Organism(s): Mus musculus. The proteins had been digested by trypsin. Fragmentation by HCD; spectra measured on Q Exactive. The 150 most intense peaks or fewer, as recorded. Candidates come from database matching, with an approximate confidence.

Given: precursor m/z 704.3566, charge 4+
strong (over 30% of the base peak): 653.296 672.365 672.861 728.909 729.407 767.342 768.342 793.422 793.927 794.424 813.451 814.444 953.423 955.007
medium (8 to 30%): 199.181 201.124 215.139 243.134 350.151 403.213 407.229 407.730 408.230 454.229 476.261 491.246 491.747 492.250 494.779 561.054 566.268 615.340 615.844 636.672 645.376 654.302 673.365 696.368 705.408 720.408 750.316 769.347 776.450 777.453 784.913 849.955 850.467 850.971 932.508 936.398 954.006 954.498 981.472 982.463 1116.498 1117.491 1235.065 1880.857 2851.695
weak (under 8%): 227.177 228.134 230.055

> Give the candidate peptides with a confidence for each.
RGIIQHAPNLENIELYWNSYNNR (confidence 99%)

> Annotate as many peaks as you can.
199.181 II-CO internal, 215.139 LE-CO internal, 227.177 II internal, 228.134 NL internal, 243.134 LE internal, 350.151 YW internal, 403.213 y3, 454.229 PNLE internal, 566.268 y4, 615.340 b11^2, 615.844 b11^2+i, 653.296 y5, 654.302 y5+i, 672.365 b12^2, 672.861 b12^2+i, 673.365 b12^2+2i, 728.909 b13^2, 729.407 b13^2+i, 750.316 y6-NH3, 767.342 y6, 768.342 y6+i, 769.347 y6+2i, 776.450 b7, 777.453 b7+i, 784.913 b14-NH3^2, 793.422 b14^2, 793.927 b14^2+i, 794.424 b14^2+2i, 849.955 b15^2, 936.398 y7-NH3, 953.423 y7, 1116.498 y8

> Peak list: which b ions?
b7, b11, b12, b13, b14 and b15.

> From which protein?
Protein NDRG2 (Ndrg2, Q9QYG0), residues 218 to 240.

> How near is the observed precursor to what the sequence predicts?
Computed m/z 704.3572, giving -0.9 ppm error.